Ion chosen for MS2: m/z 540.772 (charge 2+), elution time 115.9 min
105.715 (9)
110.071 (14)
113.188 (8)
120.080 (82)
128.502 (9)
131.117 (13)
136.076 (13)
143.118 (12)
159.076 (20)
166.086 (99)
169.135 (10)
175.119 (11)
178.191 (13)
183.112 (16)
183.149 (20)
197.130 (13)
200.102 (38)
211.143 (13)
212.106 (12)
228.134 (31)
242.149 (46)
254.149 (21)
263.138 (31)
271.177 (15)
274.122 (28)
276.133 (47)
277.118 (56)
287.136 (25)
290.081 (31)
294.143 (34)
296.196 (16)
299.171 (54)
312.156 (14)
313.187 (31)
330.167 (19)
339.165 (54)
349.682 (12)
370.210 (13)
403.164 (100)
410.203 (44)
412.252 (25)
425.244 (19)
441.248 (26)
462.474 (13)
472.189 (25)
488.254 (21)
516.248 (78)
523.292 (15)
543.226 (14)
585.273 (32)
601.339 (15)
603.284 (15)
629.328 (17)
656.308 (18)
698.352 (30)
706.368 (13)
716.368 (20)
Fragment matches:
imm F 120.080
y1 166.086
b2 274.122
y2-H2O 276.133
y2-NH3 277.118
int(SAQ) 287.136
y2 294.143
b3 403.164
a4 488.254
b4 516.248
a5 601.339
b5 629.328
b6-H2O 698.352
b6 716.368
Best match: LC(+57.02)ELLSAQF, 0.99
Modified residues: carbamidomethylation on C2; Chemical formula: C48H77N11O15S; Calculated mass: 1079.5321 Da; Bonds covered: 7 of 8; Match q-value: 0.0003; Source protein: AP-2 complex subunit alpha-2 (AP2A2, O94973); Residues: 931-939; Protein's organism: Homo sapiens; Precursor neutral mass: 1079.529 Da; Order taken from the database: L1-C2

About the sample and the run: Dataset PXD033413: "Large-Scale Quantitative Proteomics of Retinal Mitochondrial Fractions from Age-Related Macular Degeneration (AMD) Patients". Biological source: Homo sapiens. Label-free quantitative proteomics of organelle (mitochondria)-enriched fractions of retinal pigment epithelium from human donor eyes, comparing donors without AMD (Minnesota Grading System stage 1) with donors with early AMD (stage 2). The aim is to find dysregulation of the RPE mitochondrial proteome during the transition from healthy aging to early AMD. Sample details: material: retinal pigment epithelium, organelle-enriched fraction; clinical group: early AMD (Minnesota Grading System stage 2). Digest: trypsin. The mass spectrometer was Orbitrap Fusion Lumos.